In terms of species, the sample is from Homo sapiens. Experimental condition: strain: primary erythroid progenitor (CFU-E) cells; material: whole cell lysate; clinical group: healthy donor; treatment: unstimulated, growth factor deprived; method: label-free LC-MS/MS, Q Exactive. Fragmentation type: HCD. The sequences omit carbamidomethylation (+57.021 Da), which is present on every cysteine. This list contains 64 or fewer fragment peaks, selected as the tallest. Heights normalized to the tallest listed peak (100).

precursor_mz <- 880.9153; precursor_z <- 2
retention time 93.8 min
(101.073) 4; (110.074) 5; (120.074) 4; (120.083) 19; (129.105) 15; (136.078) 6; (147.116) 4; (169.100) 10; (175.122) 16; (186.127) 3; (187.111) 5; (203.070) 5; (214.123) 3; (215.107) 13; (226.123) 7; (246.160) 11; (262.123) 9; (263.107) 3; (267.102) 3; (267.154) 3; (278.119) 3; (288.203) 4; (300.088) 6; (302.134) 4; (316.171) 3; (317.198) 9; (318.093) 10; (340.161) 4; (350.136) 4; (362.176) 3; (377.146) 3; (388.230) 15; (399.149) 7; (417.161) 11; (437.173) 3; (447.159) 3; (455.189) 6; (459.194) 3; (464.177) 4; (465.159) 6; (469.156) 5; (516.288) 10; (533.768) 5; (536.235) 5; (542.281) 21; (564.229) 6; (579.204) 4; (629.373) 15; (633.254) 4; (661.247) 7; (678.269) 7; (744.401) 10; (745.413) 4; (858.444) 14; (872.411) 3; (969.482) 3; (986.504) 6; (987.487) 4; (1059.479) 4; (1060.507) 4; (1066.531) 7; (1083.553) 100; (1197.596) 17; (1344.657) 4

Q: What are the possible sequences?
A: {"VDSDFNPQNDLQAAAR": "99%"}

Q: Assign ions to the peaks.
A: y1 +R = 175.122, y4 +AAA = 388.230, y5 +Q = 516.288, y6 +L = 629.373, y7 +D = 744.401, y8 +N = 858.444, y9 +Q = 986.504, y10 +P = 1083.553, y10++ = 542.281, y11 +N = 1197.596, y12 +F = 1344.657, b3 +VDS = 302.134, b4 +D = 417.161, b5 +F = 564.229, b6 +N = 678.269, y9-NH3 = 969.482, y10-NH3 = 1066.531, y10-NH3++ = 533.768, b4-H2O = 399.149, b6-NH3 = 661.247, a5 = 536.235, int. DSD = 318.093, int. NPQ = 340.161, int. SDF = 350.136, int. DFN = 377.146, int. PQND = 455.189, int. SDFN = 464.177, int. DSDF = 465.159, Imm-F = 120.083